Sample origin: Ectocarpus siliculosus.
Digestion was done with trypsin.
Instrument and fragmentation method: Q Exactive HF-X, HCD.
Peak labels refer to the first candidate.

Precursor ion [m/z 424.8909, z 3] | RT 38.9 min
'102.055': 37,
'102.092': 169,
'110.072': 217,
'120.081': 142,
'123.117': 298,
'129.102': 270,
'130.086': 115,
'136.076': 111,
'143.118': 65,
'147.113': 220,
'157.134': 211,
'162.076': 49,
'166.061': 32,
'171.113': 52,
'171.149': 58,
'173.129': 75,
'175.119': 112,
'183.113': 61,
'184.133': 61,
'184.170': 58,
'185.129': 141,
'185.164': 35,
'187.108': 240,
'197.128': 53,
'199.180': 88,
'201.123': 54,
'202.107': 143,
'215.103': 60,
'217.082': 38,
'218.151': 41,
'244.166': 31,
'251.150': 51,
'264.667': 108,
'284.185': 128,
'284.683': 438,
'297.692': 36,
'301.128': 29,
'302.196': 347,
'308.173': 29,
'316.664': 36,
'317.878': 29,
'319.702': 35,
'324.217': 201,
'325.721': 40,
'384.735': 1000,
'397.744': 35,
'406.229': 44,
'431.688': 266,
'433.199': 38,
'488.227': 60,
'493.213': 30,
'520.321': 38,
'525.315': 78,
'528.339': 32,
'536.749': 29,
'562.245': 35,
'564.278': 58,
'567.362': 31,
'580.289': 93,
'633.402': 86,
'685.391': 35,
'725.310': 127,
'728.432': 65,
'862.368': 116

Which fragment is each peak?
147.113 -> y1, 433.199 -> y4, 562.245 -> y5, 725.310 -> y6, 862.368 -> y7, 431.688 -> y7 2+, 488.227 -> y8 2+, 580.289 -> y10 2+, 185.129 -> b2, 129.102 -> y1-H2O, 130.086 -> y1-NH3, 157.134 -> a2, 102.055 -> imm E, 110.072 -> imm H, 136.076 -> imm Y

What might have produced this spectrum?
1. IALIHYENGDK: secure

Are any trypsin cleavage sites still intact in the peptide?
No missed cleavages.

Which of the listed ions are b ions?
b2.

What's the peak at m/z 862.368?
The ion y7 gives the peak at m/z 862.368; it corresponds to the last 7 residues (HYENGDK), charge 1+.

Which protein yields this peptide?
Large ribosomal subunit protein uL2c (rpl2, D1J749), residues 91 to 101.